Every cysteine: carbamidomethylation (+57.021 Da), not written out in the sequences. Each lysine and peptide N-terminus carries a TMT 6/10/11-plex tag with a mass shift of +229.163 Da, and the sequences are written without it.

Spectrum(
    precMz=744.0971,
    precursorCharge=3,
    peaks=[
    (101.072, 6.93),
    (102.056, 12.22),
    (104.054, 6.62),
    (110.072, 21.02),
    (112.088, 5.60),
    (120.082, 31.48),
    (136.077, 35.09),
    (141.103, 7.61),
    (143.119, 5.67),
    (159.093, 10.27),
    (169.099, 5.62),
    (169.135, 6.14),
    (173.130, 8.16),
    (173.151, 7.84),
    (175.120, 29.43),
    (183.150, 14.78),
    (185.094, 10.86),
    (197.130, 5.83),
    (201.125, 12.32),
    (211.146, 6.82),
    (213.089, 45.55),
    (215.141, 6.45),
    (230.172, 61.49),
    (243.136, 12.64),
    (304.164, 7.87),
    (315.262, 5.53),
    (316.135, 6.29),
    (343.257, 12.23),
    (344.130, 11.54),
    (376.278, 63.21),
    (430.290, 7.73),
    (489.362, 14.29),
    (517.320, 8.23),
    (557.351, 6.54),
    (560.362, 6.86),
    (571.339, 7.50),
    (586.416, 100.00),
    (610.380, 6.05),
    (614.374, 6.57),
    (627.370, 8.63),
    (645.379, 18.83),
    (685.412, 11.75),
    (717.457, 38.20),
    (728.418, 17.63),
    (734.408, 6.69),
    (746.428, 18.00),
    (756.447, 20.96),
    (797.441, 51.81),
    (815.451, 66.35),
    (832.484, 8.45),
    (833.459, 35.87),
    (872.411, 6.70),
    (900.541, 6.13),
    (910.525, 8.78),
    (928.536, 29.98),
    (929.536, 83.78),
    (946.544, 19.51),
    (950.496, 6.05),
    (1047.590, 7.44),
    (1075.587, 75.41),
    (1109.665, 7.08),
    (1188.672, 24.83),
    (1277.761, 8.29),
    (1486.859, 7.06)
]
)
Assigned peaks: 376.278 (y1 +K), 489.362 (y2 +L), 586.416 (y3 +P), 717.457 (y4 +M), 832.484 (y5 +D), 929.536 (y6 +P), 343.257 (b1 +I), 430.290 (b2 +S), 517.320 (b3 +S), 645.379 (b4 +Q), 746.428 (b5 +T), 833.459 (b6 +S), 946.544 (b7 +L), 1075.587 (b8 +E), 1188.672 (b9 +L), 627.370 (b4-H2O), 728.418 (b5-H2O), 815.451 (b6-H2O), 928.536 (b7-H2O), 315.262 (a1), 1047.590 (a8), 173.130 (int SL-CO), 183.150 (int IP-CO), 185.094 (int PD-CO), 201.125 (int SL), 211.146 (int IP), 213.089 (int PD), 215.141 (int LE-CO), 243.136 (int LE), 344.130 (int PDM), 101.072 (Q immonium), 102.056 (E immonium), 104.054 (M immonium), 230.172 (cleaved tag)
Call: ISSQTSLELIPDMPLK
Conf.: very strong
Theoretical neutral mass: 2229.2696 Da | Intensity explained: 71% | Bond coverage: 15 of 15 | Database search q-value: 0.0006 | Measured neutral mass: 2229.269 Da

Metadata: The sample is from Cupriavidus necator H16. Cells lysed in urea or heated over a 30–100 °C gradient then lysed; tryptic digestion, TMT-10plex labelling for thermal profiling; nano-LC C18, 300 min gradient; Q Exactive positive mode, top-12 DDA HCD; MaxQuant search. The sample: strain: H16; material: cells. The protease here was trypsin. Acquired on Q Exactive. Fragment m/z values are singly charged equivalents where a charge could be assigned, and as recorded otherwise.